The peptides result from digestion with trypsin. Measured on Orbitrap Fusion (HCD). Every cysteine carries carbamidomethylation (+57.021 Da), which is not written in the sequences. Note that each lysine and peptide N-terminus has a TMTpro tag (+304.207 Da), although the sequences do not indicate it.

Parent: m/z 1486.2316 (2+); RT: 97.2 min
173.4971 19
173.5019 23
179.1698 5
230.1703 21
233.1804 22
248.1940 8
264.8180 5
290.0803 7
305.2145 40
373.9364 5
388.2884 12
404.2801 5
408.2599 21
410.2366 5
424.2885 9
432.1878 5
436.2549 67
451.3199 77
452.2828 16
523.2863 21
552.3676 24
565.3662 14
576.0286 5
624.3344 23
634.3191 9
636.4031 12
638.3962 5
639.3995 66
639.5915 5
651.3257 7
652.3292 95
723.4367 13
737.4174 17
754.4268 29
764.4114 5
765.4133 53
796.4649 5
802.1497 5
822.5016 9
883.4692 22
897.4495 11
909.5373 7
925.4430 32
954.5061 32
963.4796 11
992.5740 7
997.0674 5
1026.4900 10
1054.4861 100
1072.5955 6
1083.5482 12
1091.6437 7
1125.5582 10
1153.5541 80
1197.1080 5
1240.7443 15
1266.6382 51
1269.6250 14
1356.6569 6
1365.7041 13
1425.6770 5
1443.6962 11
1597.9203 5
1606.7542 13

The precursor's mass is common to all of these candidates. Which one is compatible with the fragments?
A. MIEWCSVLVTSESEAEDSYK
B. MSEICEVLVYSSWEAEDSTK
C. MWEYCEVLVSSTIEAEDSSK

(B)
Per candidate, the matched b and y ions number 3 for A, 20 for B and 2 for C.

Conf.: firm
Marked peaks: {"290.0803": "internal-CE", "305.2145": "intact tag", "408.2599": "a1+", "436.2549": "b1+", "451.3199": "y1+", "523.2863": "b2+", "552.3676": "y2+", "624.3344": "a3+", "634.3191": "b3-H2O+", "639.3995": "y3+", "652.3292": "b3+", "737.4174": "a4+", "754.4268": "y4+", "765.4133": "b4+", "883.4692": "y5+", "897.4495": "a5+", "925.4430": "b5+", "954.5061": "y6+", "1026.4900": "a6+", "1054.4861": "b6+", "1083.5482": "y7+", "1125.5582": "a7+", "1153.5541": "b7+", "1266.6382": "b8+", "1269.6250": "y8+", "1356.6569": "y9+", "1365.7041": "b9+", "1425.6770": "y10-H2O+", "1443.6962": "y10+", "1606.7542": "y11+"}